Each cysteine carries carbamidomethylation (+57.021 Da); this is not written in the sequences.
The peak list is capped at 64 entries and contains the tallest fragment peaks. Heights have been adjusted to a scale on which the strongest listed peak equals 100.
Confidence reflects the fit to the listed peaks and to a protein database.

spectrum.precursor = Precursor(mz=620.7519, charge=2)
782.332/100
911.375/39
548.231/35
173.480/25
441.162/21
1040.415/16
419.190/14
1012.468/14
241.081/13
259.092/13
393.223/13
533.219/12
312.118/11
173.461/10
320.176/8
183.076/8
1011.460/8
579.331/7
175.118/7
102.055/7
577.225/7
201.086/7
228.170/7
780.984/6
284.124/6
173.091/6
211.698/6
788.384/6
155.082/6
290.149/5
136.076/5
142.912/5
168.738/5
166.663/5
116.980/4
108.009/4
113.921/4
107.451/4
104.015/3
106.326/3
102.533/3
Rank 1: EAEEYAEEDR (0.99)
Modified residues: none; Molecular formula: C50H73N13O24; Calculated monoisotopic mass: 1239.4891 Da; Precursor mass error: +0.1 ppm; Intensity explained: 63%; Cleavages seen: 7 of 9; Source protein: Endoplasmic reticulum chaperone BIP (bip1, B6JWL3); Taxon: Schizosaccharomyces japonicus; Residues the ladder does not order: E1-A2, Y5-A6
Matched peaks: 102.055 = a1; 136.076 = imm Y; 173.091 = a2; 175.118 = y1; 183.076 = b2-H2O; 201.086 = b2; 241.081 = EE-H2O internal; 259.092 = EE internal; 290.149 = y2; 312.118 = b3-H2O; 419.190 = y3; 441.162 = b4-H2O; 548.231 = y4; 782.332 = y6; 911.375 = y7; 1040.415 = y8

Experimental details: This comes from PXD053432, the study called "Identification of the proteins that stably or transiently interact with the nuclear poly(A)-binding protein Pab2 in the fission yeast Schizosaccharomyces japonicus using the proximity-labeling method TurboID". The sample derives from Schizosaccharomyces japonicus. Cells lysed in RIPA buffer; biotinylated proteins captured on streptavidin beads, trypsin-digested, desalted on SOLAµ plates; label-free nanoLC-MS/MS (Easy-nLC 1200, 60-min C18 gradient) on Orbitrap Fusion; MaxQuant search. The sample: material: vegetative cells; genotype: parental strain (untagged); treatment: no bait (parental control); extract: streptavidin enrichment of biotinylated proteins. Proteins were digested with trypsin. Recorded with HCD fragmentation (instrument: Orbitrap Fusion).